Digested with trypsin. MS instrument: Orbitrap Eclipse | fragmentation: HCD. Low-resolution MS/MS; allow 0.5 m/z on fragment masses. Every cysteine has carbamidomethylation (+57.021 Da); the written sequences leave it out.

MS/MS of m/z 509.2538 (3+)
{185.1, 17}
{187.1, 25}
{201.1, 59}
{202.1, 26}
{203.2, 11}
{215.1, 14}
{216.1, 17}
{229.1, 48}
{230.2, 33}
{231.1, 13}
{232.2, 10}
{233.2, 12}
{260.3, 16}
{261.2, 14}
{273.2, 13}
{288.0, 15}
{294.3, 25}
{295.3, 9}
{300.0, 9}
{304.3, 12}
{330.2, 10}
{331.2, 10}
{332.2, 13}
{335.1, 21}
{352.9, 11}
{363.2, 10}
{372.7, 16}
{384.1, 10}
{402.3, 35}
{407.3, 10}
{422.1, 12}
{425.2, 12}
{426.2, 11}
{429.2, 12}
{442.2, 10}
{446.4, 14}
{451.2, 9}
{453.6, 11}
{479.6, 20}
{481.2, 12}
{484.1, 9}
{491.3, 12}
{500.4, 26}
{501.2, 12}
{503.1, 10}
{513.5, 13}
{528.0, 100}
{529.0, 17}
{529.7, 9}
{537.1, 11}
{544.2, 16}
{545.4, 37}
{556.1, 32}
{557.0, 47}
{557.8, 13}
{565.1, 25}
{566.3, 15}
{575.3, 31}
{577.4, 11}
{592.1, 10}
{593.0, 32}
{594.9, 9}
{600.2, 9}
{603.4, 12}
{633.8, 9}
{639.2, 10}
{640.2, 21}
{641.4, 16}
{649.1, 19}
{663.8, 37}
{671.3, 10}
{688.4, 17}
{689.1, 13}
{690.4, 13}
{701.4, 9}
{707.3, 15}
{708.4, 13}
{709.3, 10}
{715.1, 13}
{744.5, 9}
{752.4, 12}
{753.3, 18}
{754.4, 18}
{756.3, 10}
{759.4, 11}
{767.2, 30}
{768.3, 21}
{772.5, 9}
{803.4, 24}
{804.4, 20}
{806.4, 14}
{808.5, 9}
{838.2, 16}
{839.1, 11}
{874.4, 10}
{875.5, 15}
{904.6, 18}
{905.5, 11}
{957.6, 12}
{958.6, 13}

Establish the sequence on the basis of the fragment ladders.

Converting the precursor at m/z 509.2538 (3+) to neutral mass gives 1524.740 Da.

y ions: C-terminus first, starting mass water plus a proton (19.018):
y2 260.3: +241.3 = maybe K/Q + L/I; order not shown
y3 446.4: +186.1 = W
y4 575.3: +128.9 = E
y5 688.4: +113.1 = L/I
y6 759.4: +71.0 = A
y7 874.4: +115.0 = D
From the final y ion to the full peptide (MH+): 651.3 = an open gap

b-ion series, N-terminus onward, starting at 1.007 (a proton):
b2 288.0: +287.0 = maybe M + R, or T + W; order not shown
b3 402.3: +114.3 = N
b4 565.1: +162.8 = Y
b6 767.2: +202.1 = maybe A + M, or D + S, or T + T; order not shown
b7 838.2: +71.0 = A

Given the precursor mass, the b ion at 565.1 and the y ion at 874.4 break bonds that are 87.3 apart: S

Reading, N- to C-terminus: [287.0 Da]NYSDALEW[241.3 Da] (unresolved stretches are given as masses). Leu and Ile weigh the same, so both are written L.

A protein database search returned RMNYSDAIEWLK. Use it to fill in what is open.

The gap of 287.0 is RM, calculated 287.142.
The gap of 241.3 is LK, calculated 241.179.
Total: 1524.739 Da calculated, 1524.740 Da from the precursor.

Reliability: confident, 99%
Peak annotations: y2 +LK 260.3, y3 +W 446.4, y4 +E 575.3, y5 +I 688.4, y6 +A 759.4, y7 +D 874.4, b2 +RM 288.0, b3 +N 402.3, b4 +Y 565.1, b6 +SD 767.2, b7 +A 838.2, b10²⁺ +IEW 633.8, b11²⁺ +L 690.4, b6²⁺ or b3-H2O 384.1, b7 iso1 839.1